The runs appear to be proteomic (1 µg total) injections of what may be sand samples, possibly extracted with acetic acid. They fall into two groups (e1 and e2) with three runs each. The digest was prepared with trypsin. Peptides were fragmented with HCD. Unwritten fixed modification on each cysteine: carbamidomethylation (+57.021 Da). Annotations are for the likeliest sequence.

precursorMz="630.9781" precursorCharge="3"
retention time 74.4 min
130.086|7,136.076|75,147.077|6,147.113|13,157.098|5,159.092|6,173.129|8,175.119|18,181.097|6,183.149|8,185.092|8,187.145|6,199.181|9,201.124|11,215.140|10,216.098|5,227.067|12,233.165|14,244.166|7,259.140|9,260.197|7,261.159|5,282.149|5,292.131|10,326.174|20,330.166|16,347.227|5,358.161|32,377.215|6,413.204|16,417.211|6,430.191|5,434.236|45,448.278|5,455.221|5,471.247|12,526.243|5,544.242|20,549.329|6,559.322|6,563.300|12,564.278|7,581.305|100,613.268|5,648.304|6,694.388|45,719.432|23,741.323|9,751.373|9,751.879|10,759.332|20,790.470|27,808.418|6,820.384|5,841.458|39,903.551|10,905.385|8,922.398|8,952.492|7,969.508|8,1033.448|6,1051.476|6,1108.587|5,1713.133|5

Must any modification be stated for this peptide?
No, there is none to report.

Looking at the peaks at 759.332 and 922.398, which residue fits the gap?
Observed difference: 163.066. Matching residue: tyrosine (Y). Residue mass: 163.063.

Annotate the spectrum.
175.119 [y1 +R], 377.215 [y3 +TT], 434.236 [y4 +G], 581.305 [y5 +F], 694.388 [y6 +L], 841.458 [y7 +F], 969.508 [y8 +Q], 185.092 [b2 +SP], 413.204 [b4 +LD], 544.242 [b5 +M], 759.332 [b7 +SQ], 922.398 [b8 +Y], 259.140 [y2-17], 417.211 [y4-17], 563.300 [y5-18], 564.278 [y5-17], 282.149 [y5-18^2], 952.492 [y8-17], 613.268 [b6-18], 741.323 [b7-18], 157.098 [a2], 216.098 [int SQ], 233.165 [int FL-28], 261.159 [int FL], 292.131 [int QY], 326.174 [int PLD], 136.076 [immonium Y]

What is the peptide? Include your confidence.
SPLDMSQYQFLFGTTR
Conf.: 90%

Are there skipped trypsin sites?
It has none.

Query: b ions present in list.
b2, b4, b5, b7 and b8.

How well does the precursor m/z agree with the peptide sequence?
The calculated value is m/z 630.9733, and the resulting error is +7.5 ppm.

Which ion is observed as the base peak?
Ion: y5. m/z: 581.305. Corresponds to the last 5 residues (FGTTR), charge 1+.